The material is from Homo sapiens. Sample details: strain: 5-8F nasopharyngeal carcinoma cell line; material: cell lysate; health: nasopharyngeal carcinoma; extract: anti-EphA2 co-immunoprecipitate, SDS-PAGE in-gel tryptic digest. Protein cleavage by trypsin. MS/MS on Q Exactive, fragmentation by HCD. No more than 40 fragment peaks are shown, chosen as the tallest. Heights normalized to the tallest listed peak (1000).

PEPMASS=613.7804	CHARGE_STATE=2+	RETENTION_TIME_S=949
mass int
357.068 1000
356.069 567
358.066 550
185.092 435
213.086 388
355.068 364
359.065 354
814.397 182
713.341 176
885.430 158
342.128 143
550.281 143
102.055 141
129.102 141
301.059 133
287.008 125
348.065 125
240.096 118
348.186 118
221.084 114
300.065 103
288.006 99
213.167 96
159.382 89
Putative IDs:
  DPEATYTTSGGK (confident, 99%)
Mods: none
Calculated mass: 1225.5463 Da
Backbone bonds with an ion: 6 of 11
Precursor neutral mass: 1225.546 Da
Residues the ladder does not order: D1-P2, S9-K12
Peak assignments: immonium E at 102.055, y(1)-H2O at 129.102, a(2) at 185.092, b(2) at 213.086, b(3) at 342.128, y(4) at 348.186, y(6) at 550.281, y(7) at 713.341, y(8) at 814.397, y(9) at 885.430